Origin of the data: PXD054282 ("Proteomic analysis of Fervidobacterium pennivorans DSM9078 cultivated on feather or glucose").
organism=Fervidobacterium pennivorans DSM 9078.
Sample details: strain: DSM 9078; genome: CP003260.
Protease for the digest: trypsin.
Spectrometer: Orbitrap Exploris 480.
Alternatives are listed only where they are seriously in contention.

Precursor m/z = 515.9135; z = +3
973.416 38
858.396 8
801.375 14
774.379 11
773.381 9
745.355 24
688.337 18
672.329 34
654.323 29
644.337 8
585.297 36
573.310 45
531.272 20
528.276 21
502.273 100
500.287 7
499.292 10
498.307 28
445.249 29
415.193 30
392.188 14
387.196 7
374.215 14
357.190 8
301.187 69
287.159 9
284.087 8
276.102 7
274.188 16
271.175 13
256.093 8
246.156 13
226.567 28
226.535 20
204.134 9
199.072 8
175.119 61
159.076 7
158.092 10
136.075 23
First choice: REEIGSEGDAGAQAR, probability 99%
PTMs: none
Elemental formula: C60H100N22O26
Monoisotopic mass: 1544.7179 Da
Intensity explained: 66%
Cleavages seen: 12 of 14
Protein: M18 family aminopeptidase (Ferpe_0782, H9UBK6)
Protein positions: 274-288
Measured neutral mass: 1544.719 Da
Cleavage: one end was not made by the enzyme
Annotated peaks: 502.273 (y5); 175.119 (y1); 573.310 (y6); 973.416 (b9); 585.297 (b5); 672.329 (b6); 415.193 (b3); 654.323 (b6-H2O); 445.249 (y4); 745.355 (y8); 528.276 (b4); 688.337 (y7); 374.215 (y3); 392.188 (b7-H2O^2); 801.375 (b7); 246.156 (y2); 158.092 (y1-NH3); 773.381 (a7); 287.159 (y6^2); 644.337 (a6); 858.396 (b8); 357.190 (y3-NH3); 387.196 (a3)